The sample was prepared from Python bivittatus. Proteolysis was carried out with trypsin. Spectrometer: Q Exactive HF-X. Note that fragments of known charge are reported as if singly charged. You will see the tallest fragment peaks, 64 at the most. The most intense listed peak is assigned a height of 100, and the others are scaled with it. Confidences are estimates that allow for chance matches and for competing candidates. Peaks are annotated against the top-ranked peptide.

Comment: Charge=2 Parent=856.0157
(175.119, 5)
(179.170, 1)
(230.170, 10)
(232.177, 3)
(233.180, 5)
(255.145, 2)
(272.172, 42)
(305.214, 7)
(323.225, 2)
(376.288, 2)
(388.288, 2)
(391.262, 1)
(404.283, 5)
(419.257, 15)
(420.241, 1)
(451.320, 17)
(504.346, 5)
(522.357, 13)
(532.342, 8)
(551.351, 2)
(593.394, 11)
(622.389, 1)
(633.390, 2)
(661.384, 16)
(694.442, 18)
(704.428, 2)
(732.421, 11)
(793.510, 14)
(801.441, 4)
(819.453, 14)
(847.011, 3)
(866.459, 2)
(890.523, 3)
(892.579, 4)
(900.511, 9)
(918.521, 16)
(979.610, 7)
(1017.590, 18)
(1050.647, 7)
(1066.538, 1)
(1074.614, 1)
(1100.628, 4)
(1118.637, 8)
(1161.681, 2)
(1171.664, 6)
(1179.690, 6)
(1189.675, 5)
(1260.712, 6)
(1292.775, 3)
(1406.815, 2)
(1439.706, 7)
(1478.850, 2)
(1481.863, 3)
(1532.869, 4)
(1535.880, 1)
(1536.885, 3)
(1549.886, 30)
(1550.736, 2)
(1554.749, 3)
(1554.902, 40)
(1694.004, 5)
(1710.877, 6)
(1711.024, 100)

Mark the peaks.
451.32 y(1) | 522.36 y(2) | 593.39 y(3) | 694.44 y(4) | 793.51 y(5) | 892.58 y(6) | 979.61 y(7) | 1050.65 y(8) | 1179.69 y(9) | 1292.78 y(10) | 419.26 b(1) | 532.34 b(2) | 661.38 b(3) | 732.42 b(4) | 819.45 b(5) | 918.52 b(6) | 1017.59 b(7) | 1118.64 b(8) | 1189.68 b(9) | 1260.71 b(10) | 1161.68 y(9)-H2O | 801.44 b(5)-H2O | 900.51 b(6)-H2O | 1100.63 b(8)-H2O | 1171.66 b(9)-H2O | 391.26 a(1) | 504.35 a(2) | 633.39 a(3) | 704.43 a(4) | 890.52 a(6) | 847.01 precursor-H2O^2+ | 1711.02 precursor | 305.21 intact tag

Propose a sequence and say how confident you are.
{"(+304.21)-NIEASVVTAAK(+304.21)": "99%"}